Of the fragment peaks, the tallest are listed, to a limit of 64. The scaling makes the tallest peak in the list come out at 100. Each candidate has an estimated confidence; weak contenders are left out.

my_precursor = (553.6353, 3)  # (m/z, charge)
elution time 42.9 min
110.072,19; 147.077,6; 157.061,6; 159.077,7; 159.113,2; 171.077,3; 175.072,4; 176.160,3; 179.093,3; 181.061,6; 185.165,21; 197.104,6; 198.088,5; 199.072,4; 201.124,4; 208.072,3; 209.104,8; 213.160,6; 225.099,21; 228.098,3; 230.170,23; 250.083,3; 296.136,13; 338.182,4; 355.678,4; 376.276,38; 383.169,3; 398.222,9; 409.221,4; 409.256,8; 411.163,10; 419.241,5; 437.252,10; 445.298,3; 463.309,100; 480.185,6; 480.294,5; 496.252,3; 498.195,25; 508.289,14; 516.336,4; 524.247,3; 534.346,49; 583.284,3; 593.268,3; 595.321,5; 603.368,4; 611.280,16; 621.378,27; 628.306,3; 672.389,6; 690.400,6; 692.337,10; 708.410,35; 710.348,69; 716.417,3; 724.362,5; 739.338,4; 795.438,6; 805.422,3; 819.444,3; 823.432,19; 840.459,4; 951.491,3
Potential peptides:
1) VISHASDLQSSASK[TMT6plex], 99%
Molecular formula: C67[13C]4H120N19[15N]O25; Monoisotopic mass: 1657.8838 Da; Precursor mass error: +0.2 ppm; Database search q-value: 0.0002; Protein match: Pyruvate carboxylase (Pcb, Q0E9E2); Residues: 431-444; Order taken from the database: V1-I2, S3-H4
Identified fragments:
463.309  y2
710.348  b7
534.346  y3
376.276  y1
708.410  y5
621.378  y4
230.170  whole tag
185.165  a2
225.099  int. SH
110.072  immonium H
823.432  b8
508.289  b5
296.136  int. SHA
437.252  b4
692.337  b7-H2O
411.163  int. HASD
209.104  int. HA
409.256  a4
159.077  int. AS
157.061  int. SS-H2O
197.104  int. SH-CO
795.438  a8
147.077  int. SS-CO
690.400  y5-H2O
213.160  b2
595.321  b6
480.294  a5
419.241  b4-H2O
516.336  y3-H2O
175.072  int. SS
355.678  b7++
409.221  int. ISHA
201.124  int. IS
338.182  int. ISH
603.368  y4-H2O
383.169  int. SHAS
445.298  y2-H2O
805.422  b8-H2O
951.491  b9
819.444  y6-NH3

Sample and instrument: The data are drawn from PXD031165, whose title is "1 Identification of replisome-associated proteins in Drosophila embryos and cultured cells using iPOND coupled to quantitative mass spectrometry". The sample material stems from Drosophila melanogaster. Sample conditions: extract: iPOND streptavidin pull-down of EdU-labelled nascent chromatin; multiplexed conditions: EdU pulse and thymidine chase replicates. Digestion of the proteins employed trypsin. Which fragmentation method? HCD.